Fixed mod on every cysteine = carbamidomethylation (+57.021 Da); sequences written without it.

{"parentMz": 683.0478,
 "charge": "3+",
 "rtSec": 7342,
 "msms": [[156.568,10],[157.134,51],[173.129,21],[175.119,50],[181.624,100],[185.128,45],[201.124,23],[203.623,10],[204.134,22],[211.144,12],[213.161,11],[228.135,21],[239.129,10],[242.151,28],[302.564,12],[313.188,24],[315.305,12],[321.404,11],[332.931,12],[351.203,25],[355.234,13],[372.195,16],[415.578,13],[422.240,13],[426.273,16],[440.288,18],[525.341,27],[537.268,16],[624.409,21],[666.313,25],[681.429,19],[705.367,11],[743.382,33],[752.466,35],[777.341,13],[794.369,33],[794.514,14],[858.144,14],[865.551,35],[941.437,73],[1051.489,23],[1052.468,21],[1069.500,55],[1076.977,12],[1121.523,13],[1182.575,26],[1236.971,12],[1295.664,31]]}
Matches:
- ALAGLVVQLLQFQEDAFGK: 99%
PTMs: none | Elemental formula: C95H151N23O27 | Monoisotopic mass: 2046.1150 Da | Mass error: +3.2 ppm | Explained intensity: 62% | Precursor neutral mass: 2046.122 Da | Residues whose order the peaks leave open: A1-L2, A3-G4, G18-K19
What each peak is:
157.134 a2+
185.128 b2+
204.134 y2+
213.161 internal-LV
228.135 internal-VQ
242.151 internal-QL
313.188 b4+
351.203 y3+
355.234 internal-QLL
422.240 y4+
426.273 b5+
440.288 internal-LVVQ
525.341 b6+
537.268 y5+
624.409 b7+
666.313 y6+
752.466 b8+
777.341 y7-NH3+
794.369 y7+
865.551 b9+
941.437 y8+
1051.489 y9-H2O+
1052.468 y9-NH3+
1069.500 y9+
1182.575 y10+
1295.664 y11+

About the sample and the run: The sample was sourced from Cricetulus griseus. Experimental condition: strain: CHO-K1GS (non-antibody producing); material: cell pellet; medium: CD FortiCHO with 4 mM L-glutamine; treatment: cycloheximide before harvest; dose: 100 µg/ml for 5 min; time: 96 h (exponential phase). Cleavage enzyme: trypsin. Spectra from Orbitrap Eclipse, fragmentation method HCD.